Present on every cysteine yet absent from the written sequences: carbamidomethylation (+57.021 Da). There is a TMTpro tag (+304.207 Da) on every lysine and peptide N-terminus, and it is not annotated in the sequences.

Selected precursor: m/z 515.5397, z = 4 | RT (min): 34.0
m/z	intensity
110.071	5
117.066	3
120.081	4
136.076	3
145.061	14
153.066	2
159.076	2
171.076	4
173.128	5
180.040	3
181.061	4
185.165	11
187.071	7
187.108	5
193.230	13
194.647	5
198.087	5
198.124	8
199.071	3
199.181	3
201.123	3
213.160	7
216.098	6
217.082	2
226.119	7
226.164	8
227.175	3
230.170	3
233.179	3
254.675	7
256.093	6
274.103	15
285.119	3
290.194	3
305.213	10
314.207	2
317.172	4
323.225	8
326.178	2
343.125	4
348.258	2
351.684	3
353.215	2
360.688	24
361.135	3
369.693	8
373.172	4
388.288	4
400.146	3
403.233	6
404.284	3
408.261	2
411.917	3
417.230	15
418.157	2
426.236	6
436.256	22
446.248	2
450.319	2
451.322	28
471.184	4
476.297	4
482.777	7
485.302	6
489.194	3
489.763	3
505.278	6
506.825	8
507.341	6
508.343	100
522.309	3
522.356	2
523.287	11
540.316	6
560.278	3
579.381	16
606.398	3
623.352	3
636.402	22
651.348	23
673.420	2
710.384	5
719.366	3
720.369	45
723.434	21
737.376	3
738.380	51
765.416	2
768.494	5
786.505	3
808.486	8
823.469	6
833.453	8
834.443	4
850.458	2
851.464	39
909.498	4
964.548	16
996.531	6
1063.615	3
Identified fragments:
117.066 int SG-CO
145.061 int SG
159.076 int GE-CO
173.128 int SI-CO
185.165 int IV-CO
187.071 int GE
187.108 int VS
198.087 int SQ-H2O
199.071 int ES-H2O
199.181 int II-CO
201.123 int SI
213.160 int IV
216.098 int SQ
217.082 int ES
226.164 y1(2+)
227.175 int II
254.675 y2(2+)
256.093 int SGE-H2O
274.103 int SGE
290.194 y3(2+)
305.213 intact tag
314.207 int SII
353.215 y5-H2O(2+)
361.135 int SGES
373.172 int VSGE
408.261 a1
436.256 b1
446.248 y7-H2O(2+)
451.322 y1
489.763 y8-H2O(2+)
505.278 b2-H2O
508.343 y2
523.287 b2
579.381 y3
623.352 a3
636.402 y4
651.348 b3
710.384 a4
720.369 b4-H2O
723.434 y5
738.380 b4
823.469 a5
833.453 b5-H2O
834.443 b5-NH3
851.464 b5
909.498 y7
964.548 b6
996.531 y8
1063.615 b7
Likeliest peptide: MSQSIIVSGESGAGK
Probability: 99%
Modified residues: only the fixed ones
Precursor error: +1.0 ppm
Explained intensity: 70%

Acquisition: Organism(s): Mus musculus. Experimental condition: extract: streptavidin-enriched biotinylated proteins; fraction: fraction 6. Digestion was done with trypsin. Fragmentation by HCD.